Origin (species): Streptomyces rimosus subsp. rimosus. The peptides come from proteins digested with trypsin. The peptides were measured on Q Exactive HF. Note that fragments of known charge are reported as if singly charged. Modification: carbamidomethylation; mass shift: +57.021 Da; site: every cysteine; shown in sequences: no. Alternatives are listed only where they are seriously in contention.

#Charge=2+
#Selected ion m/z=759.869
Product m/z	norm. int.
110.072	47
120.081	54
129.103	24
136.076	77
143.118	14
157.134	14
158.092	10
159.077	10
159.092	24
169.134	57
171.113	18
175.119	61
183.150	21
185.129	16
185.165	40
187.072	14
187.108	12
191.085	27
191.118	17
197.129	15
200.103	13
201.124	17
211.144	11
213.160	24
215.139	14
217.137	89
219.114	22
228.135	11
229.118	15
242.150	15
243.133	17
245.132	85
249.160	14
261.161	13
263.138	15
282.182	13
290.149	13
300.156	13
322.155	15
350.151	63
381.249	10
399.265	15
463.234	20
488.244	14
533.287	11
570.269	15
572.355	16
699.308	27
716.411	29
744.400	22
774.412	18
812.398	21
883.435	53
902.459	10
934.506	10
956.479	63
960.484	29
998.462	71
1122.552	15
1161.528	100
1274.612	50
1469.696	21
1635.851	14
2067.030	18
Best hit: LMIYDALEMTYR
Reliability: confident, 99%
Matched intensity: 39%
Bonds covered: 8 of 11
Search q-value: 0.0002
Protein: Adenylyltransferase/sulfurtransferase MoeZ (moeZ, A0ABY3Z0B4)
Location: 267-278
Neutral mass: 1517.723 Da
Residues the ladder does not order: L1-M2, M9-Y11
Annotation:
  1161.528 y9
  217.137 a2
  245.132 b2
  136.076 Y immonium
  998.462 y8
  175.119 y1
  883.435 y7
  1274.612 y10
  699.308 y5
  812.398 y6
  570.269 y4
  300.156 internal DAL
  158.092 y1-17